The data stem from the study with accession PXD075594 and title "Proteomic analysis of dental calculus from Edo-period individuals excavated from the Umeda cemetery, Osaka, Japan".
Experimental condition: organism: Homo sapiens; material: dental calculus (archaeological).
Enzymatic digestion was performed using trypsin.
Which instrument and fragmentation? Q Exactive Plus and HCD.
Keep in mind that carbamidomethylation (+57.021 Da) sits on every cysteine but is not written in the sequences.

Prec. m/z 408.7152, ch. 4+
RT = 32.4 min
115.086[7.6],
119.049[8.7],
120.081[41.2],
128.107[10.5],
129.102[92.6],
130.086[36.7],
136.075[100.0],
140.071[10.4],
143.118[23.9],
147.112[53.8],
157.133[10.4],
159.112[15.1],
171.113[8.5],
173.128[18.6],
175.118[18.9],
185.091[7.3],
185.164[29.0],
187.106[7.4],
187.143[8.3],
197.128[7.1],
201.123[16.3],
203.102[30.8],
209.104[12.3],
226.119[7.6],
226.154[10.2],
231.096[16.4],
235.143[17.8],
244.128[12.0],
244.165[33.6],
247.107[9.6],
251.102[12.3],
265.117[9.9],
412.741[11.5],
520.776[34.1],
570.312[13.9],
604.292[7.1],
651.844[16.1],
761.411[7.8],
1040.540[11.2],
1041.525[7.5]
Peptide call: VTEYVSEHRVSTPK
Certainty: 0.99
Monoisotopic mass: 1630.8315 Da
Precursor mass error: +0.1 ppm
Matched intensity: 64%
Cleavages seen: 7 of 13
Ions assigned: 147.112: y1, 244.165: y2, 412.741: y7++, 1040.540: y9, 520.776: y9++, 570.312: y10++, 651.844: y11++, 201.123: b2, 129.102: y1-H2O, 130.086: y1-NH3, 226.154: y2-H2O, 173.128: a2, 159.112: int(VS-CO), 187.106: int(VS), 203.102: int(TE-CO), 231.096: int(TE), 136.075: immonium Y